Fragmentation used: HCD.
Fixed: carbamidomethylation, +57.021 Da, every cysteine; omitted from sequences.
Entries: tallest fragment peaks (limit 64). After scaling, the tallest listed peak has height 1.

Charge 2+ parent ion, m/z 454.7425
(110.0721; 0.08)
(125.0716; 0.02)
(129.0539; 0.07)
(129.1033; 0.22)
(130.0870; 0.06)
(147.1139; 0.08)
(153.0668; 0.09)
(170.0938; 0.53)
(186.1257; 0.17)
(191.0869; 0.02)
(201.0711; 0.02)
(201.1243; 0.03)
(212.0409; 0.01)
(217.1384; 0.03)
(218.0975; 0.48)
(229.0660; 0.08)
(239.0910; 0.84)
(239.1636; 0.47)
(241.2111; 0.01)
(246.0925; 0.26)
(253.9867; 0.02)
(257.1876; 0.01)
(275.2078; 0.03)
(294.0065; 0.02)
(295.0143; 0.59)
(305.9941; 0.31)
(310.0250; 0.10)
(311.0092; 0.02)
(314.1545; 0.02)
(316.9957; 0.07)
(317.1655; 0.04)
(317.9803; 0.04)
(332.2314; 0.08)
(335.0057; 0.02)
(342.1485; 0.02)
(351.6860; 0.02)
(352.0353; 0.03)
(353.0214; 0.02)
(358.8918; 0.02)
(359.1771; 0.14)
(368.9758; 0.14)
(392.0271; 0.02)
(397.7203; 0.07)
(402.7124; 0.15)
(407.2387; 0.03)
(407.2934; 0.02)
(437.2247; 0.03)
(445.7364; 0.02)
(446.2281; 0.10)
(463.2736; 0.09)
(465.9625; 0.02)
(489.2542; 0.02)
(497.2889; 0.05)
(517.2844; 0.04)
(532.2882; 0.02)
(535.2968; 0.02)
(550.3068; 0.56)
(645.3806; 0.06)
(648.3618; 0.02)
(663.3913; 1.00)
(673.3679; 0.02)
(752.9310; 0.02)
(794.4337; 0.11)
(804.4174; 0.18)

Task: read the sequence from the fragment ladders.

For the precursor at m/z 454.7425 in charge state 2+, the neutral mass is 907.470 Da.

The y series goes from the C-terminus, and its starting value is water plus a proton (19.018):
y1 147.1139: +128.0961 = K
y2 275.2078: +128.0939 = K
y3 332.2314: +57.0236 = G
y4 463.2736: +131.0422 = M
y5 550.3068: +87.0332 = S
y6 663.3913: +113.0845 = L/I
y7 794.4337: +131.0424 = M
Spacing between the final y ion and MH+: 114.04 = N

b ladder, starting at 1.007 for a proton, read from the N-terminus:
b2 246.0925: +245.0852 = perhaps M + N (order unknown)
b3 359.1771: +113.0846 = L/I

Peptide: NMLSMGKK | calculated mass: 907.462 Da. The masses do not tell L from I, so that choice is not read from the ladders.

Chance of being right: 99%
Peak annotations: y1-H2O at 129.1033 | y1-NH3 at 130.0870 | y1 at 147.1139 | GK internal at 186.1257 | LS internal at 201.1243 | a2 at 218.0975 | b2-NH3 at 229.0660 | b2 at 246.0925 | y2 at 275.2078 | MGK internal at 317.1655 | y3 at 332.2314 | b3-NH3 at 342.1485 | b3 at 359.1771 | y7 2+ at 397.7203 | p-H2O 2+ at 445.7364 | p-NH3 2+ at 446.2281 | y4 at 463.2736 | y5 at 550.3068 | y6-H2O at 645.3806 | y6 at 663.3913 | y7 at 794.4337